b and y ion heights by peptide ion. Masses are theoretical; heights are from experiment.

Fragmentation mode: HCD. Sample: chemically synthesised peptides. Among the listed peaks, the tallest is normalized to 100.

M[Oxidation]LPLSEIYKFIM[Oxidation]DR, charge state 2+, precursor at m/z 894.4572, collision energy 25
175.119   5 [y1]
261.127   8 [b2]
358.180   3 [b3]
437.181   3 [y3]
471.264   2 [b4]
550.265   4 [y4]
558.296   2 [b5]
659.329   3 [y10++]
687.338   2 [b6]
697.334   9 [y5]
764.397   100 [y12++]
800.422   5 [b7]
820.939   1 [y13++]
825.429   5 [y6]
963.486   2 [b8]
988.492   9 [y7]
1091.581   2 [b9]
1101.576   5 [y8]
1230.619   4 [y9]
1238.649   2 [b10]
1317.651   8 [y10]
1430.735   1 [y11]
1527.788   15 [y12]
1613.795   2 [b13]

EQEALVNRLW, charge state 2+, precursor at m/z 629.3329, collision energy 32
205.097   34 [y1]
258.108   24 [b2]
318.181   7 [y2]
387.151   9 [b3]
458.188   4 [b4]
470.746   2 [b8++]
474.282   10 [y3]
588.325   66 [y4]
687.394   100 [y5]
800.478   65 [y6]
871.515   56 [y7]
940.485   7 [b8]
1000.557   62 [y8]
1053.569   6 [b9]

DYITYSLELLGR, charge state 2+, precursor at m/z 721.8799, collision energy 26
175.119   7 [y1]
232.140   15 [y2]
279.098   63 [b2]
345.224   9 [y3]
392.182   18 [b3]
458.309   12 [y4]
475.769   4 [y8++]
493.229   21 [b4]
582.835   3 [y10++]
587.351   27 [y5]
700.435   36 [y6]
743.325   4 [b6]
787.467   72 [y7]
950.531   57 [y8]
1051.578   100 [y9]
1098.535   2 [b9]
1164.662   18 [y10]